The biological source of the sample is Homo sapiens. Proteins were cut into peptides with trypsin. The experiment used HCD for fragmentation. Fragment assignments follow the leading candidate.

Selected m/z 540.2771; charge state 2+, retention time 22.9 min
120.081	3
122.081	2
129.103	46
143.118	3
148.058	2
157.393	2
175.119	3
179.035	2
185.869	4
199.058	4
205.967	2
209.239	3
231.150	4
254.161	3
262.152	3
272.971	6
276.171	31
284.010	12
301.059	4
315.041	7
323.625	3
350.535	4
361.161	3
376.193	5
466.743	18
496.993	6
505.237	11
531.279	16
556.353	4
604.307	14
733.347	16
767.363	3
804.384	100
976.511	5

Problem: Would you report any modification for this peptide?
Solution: Yes, list deamidation on Q6.

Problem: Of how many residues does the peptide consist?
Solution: 9 residues.

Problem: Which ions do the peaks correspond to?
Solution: 120.081 is immonium F, 175.119 is y1, 276.171 is b2, 376.193 is y3, 466.743 is y8²⁺, 505.237 is y4, 531.279 is p-H2O²⁺, 604.307 is y5, 733.347 is y6, 804.384 is y7

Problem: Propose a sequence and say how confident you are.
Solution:
1) FKAEVQ(+0.98)SNR [0.98]

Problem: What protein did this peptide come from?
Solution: Signal transducer and activator of transcription 5A (STAT5A, P42229), residues 515 to 523; it is shared, with other genes numbering 1.

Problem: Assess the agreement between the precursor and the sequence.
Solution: Calculation gives m/z 540.2776, hence an error of -1.0 ppm.